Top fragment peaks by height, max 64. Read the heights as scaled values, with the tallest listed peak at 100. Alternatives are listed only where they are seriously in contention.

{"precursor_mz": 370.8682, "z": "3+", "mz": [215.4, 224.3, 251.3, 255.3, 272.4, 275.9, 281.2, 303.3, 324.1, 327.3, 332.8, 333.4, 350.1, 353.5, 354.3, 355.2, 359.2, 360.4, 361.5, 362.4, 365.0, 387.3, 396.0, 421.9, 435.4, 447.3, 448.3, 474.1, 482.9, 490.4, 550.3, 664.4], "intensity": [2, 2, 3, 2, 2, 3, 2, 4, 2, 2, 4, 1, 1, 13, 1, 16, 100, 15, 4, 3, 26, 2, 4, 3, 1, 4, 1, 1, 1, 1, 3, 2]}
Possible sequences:
1. LHIADNSGGVK	0.99
Modifications: none; Formula: C47H79N15O16; Mass error: -0.1 ppm; Share of listed intensity explained: 23%; Neutral mass: 1109.583 Da; Residues whose order the peaks leave open: L1-H2, I3-D5, S7-G8, G9-K11
Annotated peaks:
251.3	b2
275.9	b5²⁺
303.3	y3
332.8	b6²⁺
365.0	precursor-H2O³⁺
421.9	y9-H2O²⁺
447.3	y5
448.3	y5 13C
550.3	b5
664.4	b6

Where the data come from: Species listed for the study: Bathymodiolus thermophilus and Bathymodiolus azoricus. Sample details: material: gill tissue. Proteins were cut into peptides with trypsin. Fragment tolerance: 0.5 m/z.